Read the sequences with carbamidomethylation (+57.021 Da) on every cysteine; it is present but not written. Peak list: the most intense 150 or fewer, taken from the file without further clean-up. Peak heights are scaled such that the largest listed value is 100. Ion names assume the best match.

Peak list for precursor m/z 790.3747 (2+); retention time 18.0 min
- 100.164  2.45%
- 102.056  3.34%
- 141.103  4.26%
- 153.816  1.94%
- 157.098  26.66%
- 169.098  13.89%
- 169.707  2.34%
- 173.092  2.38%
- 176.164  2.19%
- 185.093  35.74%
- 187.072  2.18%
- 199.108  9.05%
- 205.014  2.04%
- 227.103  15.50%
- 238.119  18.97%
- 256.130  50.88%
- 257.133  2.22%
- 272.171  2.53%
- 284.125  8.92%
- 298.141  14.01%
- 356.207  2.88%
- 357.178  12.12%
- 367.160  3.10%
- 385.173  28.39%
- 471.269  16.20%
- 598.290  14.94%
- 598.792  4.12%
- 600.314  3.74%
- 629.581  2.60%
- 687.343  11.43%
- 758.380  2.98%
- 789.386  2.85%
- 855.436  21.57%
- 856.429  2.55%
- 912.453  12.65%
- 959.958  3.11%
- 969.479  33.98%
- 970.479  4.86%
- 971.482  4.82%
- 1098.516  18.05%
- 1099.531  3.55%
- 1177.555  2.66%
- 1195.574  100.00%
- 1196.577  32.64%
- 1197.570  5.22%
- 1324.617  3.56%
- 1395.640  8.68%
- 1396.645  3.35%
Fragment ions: 1195.57 [y13] | 256.13 [b3] | 185.09 [b2] | 969.48 [y11] | 1196.58 [y13 iso1] | 385.17 [b4] | 157.10 [a2] | 855.44 [y9] | 238.12 [b3-H2O] | 1098.52 [y12] | 471.27 [y5] | 227.10 [internal EP] | 598.29 [y13++] | 298.14 [internal PAE] | 169.10 [internal PA] | 912.45 [y10] | 357.18 [a4] | 687.34 [y7] | 199.11 [internal EP-CO] | 284.13 [internal PEG] | 1395.64 [y15] | 1197.57 [y13 iso2] | 970.48 [y11 iso1] | 971.48 [y11 iso2] | 141.10 [internal PA-CO] | 598.79 [y13++ iso1] | 600.31 [y6] | 1324.62 [y14] | 1396.65 [y15 iso1] | 102.06 [Imm-E] | 367.16 [b4-H2O] | 758.38 [y8] | 356.21 [internal GAAR] | 1177.56 [y13-H2O] | 272.17 [y2] | 257.13 [b3 iso1] | 187.07 [internal EG]
Putative IDs:
1. SPAEPEGGPASEGAARP	0.99
Modifications: none
Formula: C65H102N20O26
Calculated mass: 1578.7274 Da
Precursor error: +4.7 ppm
Backbone bonds with an ion: 12 of 16
From protein: Macrophage colony-stimulating factor 1 (CSF1, P09603)
Measured neutral mass: 1578.735 Da
Residues the ladder does not order: S1-P2, G13-A15, R16-P17

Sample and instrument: Source species: Homo sapiens. Conditions of this sample: strain: EBV-transformed B-lymphoblastoid cell line; material: cells; medium: RPMI with 10% fetal calf serum; extract: HLA-DQ bound peptides, anti-DQ affinity purification and acid elution; method: nano-LC C18, Q Exactive data-dependent acquisition, positive mode. Dissociation method: HCD.